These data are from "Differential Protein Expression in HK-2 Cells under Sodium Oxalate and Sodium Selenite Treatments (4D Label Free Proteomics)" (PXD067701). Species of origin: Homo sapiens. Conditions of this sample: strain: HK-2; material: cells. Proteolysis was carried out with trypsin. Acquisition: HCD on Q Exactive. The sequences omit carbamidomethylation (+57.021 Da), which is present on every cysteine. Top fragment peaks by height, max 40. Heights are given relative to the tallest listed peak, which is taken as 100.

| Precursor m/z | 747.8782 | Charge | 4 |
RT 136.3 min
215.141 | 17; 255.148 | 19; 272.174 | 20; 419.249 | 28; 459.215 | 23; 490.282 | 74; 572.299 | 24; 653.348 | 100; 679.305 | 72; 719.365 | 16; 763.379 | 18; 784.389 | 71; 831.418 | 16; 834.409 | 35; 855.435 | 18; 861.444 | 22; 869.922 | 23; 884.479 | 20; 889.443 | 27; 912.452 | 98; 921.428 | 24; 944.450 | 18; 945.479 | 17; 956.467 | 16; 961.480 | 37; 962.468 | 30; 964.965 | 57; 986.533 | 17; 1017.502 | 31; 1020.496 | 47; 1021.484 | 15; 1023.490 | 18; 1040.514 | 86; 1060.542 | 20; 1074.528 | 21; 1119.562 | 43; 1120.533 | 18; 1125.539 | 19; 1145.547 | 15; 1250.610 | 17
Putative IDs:
#1 LTEDLFNQVPGIHCNPLQGAMYAFPR: almost certain
Chemical formula: C134H202N36O38S2 | Matched intensity: 65% | Bond coverage: 15 of 25 | Protein: Alanine aminotransferase 2 (GPT2, Q8TD30) | Position in protein: 419-444 | Order not fixed by the main ion series: L1-T2, E3-D4, N7-Q8, P10-N15, P16-L17, P25-R26
What each peak is: y2 at 272.174, y3 at 419.249, y4 at 490.282, y5 at 653.348, y6 at 784.389, y7 at 855.435, y8 at 912.452, y9 at 1040.514, y17(2+) at 964.965, b2 at 215.141, b4 at 459.215, b5 at 572.299, b6 at 719.365, b8 at 961.480, b9 at 1060.542, b15(2+) at 869.922, y2-NH3 at 255.148, y9-NH3 at 1023.490, y17-NH3(2+) at 956.467, b8-NH3 at 944.450, int(PGIHCN) at 679.305